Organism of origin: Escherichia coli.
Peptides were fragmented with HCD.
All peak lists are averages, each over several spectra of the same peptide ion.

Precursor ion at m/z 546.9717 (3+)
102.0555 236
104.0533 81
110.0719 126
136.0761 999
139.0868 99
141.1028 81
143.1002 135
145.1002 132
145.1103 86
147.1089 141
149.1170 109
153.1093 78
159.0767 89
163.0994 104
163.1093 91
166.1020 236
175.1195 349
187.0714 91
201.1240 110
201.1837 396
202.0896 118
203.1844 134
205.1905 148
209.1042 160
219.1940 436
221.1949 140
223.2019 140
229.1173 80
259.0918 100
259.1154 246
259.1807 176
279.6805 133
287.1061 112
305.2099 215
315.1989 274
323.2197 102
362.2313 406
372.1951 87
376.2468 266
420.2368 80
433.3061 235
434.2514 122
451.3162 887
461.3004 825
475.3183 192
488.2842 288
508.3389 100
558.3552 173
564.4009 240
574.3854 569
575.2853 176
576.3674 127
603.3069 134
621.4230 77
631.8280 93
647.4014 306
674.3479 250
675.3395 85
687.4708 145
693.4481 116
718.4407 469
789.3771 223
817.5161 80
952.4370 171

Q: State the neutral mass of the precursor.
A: 1637.893 Da, i.e. (m/z − 1.00728) × 3.

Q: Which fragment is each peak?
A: immonium E 102.06, immonium Y 136.08, y1 175.12, whole tag 305.21, b1 362.23, a2 433.31, b2 461.30, y4 488.28, b3 574.39, y5 603.31, y6 674.35, y6 M+1 675.34, b4 687.47, y7 789.38, y8 952.44

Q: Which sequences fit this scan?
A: (itraq8)-GVLLYDADAIER
Confidence in the match: confident
Close rivals: n/a

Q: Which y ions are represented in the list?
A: y1, y4, y5, y6, y7 and y8.

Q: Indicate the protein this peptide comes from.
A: Respiratory nitrate reductase 1 beta chain (narH, P11349), residues 271 to 282.

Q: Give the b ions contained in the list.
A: b1, b2, b3 and b4.

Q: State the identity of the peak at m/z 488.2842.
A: The peak at m/z 488.2842 is assigned to y4, which represents the last 4 residues (AIER), charge 1+.